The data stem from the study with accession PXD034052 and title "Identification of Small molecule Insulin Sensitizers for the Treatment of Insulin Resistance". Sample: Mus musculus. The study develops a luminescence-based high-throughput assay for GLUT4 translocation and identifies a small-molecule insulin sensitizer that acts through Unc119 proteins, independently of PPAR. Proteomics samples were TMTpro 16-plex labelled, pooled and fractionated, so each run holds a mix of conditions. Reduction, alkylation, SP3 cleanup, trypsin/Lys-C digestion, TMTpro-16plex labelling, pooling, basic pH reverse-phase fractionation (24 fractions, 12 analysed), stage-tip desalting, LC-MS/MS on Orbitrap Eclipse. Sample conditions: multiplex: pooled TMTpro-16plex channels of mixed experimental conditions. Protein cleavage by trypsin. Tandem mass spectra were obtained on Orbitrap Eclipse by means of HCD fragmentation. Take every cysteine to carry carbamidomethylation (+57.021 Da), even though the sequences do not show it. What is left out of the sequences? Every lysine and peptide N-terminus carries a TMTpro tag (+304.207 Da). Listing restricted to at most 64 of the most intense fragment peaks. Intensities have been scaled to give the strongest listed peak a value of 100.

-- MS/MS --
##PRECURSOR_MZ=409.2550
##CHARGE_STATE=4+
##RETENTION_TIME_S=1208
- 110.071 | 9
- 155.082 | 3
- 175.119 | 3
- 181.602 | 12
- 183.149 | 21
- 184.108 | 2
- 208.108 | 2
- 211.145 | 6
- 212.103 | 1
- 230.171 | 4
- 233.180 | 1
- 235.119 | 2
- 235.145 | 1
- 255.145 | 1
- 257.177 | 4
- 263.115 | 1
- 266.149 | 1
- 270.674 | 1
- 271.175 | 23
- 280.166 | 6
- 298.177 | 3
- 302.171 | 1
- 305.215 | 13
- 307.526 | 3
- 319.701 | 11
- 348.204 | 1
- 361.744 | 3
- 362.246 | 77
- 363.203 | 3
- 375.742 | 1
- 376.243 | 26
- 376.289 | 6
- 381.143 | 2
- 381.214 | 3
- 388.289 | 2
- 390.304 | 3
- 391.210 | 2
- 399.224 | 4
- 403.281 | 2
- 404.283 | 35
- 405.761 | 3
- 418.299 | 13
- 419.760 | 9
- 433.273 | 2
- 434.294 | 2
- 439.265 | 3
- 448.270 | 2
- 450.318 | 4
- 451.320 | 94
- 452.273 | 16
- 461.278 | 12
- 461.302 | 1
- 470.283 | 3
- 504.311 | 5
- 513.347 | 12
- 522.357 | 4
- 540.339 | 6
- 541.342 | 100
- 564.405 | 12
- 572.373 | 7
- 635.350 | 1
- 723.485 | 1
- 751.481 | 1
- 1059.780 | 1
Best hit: VHPISTMIK
Assignment confidence: 0.99
PTMs: only the fixed ones
Chemical formula: C62[13C]14H130N14[15N]4O18S
Share of listed intensity explained: 67%
Residues whose order the peaks leave open: none
Assigned peaks: b2 at 541.342; y1 at 451.320; b1 at 404.283; b4++ at 376.243; b2++ at 271.175; internal PI-CO at 183.149; cleaved tag at 305.215; a2 at 513.347; b6-H2O++ at 461.278; y2 at 564.405; b3++ at 319.701; immonium H at 110.071; b5++ at 419.760; internal PIS-H2O at 280.166; internal PI at 211.145; a1 at 376.289; internal PIST at 399.224; b6++ at 470.283; internal PIS at 298.177; internal HP at 235.119; y1-NH3 at 434.294; internal HPI at 348.204; b4 at 751.481; internal IST at 302.171; a4 at 723.485